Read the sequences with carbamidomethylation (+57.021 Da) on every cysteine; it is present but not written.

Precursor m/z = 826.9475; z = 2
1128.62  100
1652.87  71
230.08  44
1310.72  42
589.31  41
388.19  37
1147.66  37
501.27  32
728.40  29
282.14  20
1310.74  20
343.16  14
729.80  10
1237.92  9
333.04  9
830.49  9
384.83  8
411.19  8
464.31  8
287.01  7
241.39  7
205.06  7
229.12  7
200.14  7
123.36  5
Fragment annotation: 589.31 y5, 830.49 y7, 1147.66 y10, 1310.74 y11, 230.08 b2, 343.16 b3, 1652.87 prec
Interpretation: DNIYGFILKPMVSR
Conf.: 90%
Next best: nothing close
Modifications: none; Elemental formula: C76H121N19O20S; Precursor error: +2.9 ppm; Cleavages seen: 5 of 13; Protein: Solute carrier family 12 member 9 (LOC113496262, A0A7E5VSC7); Protein positions: 398-411; Stretches of unproven order: D1-N2, G5-I7, L8-K9, P10-R14

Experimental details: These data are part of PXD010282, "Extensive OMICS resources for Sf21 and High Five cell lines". Species in the dataset: Spodoptera frugiperda and Trichoplusia ni. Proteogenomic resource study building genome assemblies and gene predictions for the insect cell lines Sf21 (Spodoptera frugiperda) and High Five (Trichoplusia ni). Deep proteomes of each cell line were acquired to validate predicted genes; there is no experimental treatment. Sample conditions: strain: High Five; material: cells; extract: tryptic peptides, high pH reversed-phase prefractionated; method: MaxQuant Andromeda peak list, HCD FTMS. Enzymatic digestion was performed using trypsin. Charge deconvolution was applied to those fragments whose charge was readable.